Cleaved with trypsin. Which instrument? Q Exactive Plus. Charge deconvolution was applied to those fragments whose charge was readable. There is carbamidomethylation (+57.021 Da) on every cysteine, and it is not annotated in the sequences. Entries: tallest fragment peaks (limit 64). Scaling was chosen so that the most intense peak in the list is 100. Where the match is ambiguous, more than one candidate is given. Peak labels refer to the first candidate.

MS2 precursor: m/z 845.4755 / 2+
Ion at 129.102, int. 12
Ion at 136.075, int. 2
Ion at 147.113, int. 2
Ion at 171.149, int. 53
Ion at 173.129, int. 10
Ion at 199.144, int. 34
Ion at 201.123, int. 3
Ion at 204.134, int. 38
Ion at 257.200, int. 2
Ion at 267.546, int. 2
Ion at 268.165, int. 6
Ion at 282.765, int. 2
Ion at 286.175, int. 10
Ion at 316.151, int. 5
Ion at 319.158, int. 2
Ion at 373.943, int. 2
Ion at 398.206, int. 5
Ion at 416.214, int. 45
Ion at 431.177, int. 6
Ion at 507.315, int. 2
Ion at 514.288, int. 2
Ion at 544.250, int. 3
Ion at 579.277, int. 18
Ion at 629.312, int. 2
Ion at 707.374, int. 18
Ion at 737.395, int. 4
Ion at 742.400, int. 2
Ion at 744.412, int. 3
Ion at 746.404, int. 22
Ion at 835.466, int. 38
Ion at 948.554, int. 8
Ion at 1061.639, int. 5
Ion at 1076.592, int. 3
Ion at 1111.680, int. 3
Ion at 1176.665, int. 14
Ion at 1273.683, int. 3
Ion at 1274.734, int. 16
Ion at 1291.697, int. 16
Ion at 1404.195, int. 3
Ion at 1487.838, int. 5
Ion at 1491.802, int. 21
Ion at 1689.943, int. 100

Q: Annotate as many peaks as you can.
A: 129.102 y1-H2O; 136.075 imm(Y); 147.113 y1; 171.149 a2; 173.129 internal SL-CO; 199.144 b2; 201.123 internal SL; 204.134 y2; 268.165 b3-H2O; 286.175 b3; 316.151 internal SLD; 319.158 y3; 398.206 y4-H2O; 416.214 y4; 431.177 internal SLDD; 514.288 b5; 579.277 y5; 629.312 b6; 707.374 y6; 737.395 y13-H2O^2; 742.400 b7; 746.404 y13^2; 835.466 y7; 948.554 y8; 1061.639 y9; 1111.680 b10; 1176.665 y10; 1273.683 y11-H2O; 1274.734 b11; 1291.697 y11; 1491.802 y13; 1689.943 prec

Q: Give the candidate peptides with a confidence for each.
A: VVSLDDLIKKYPDGK
Est. probability: 0.99
Runners-up: n/a

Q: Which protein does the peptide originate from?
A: 50S ribosomal protein L18e (rpl18e, A0A060HBP6), residues 96 to 110.

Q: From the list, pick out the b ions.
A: b2, b3, b5, b6, b7, b10 and b11.

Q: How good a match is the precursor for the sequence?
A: The calculated m/z equals 845.4747; accordingly, the error equals +0.9 ppm.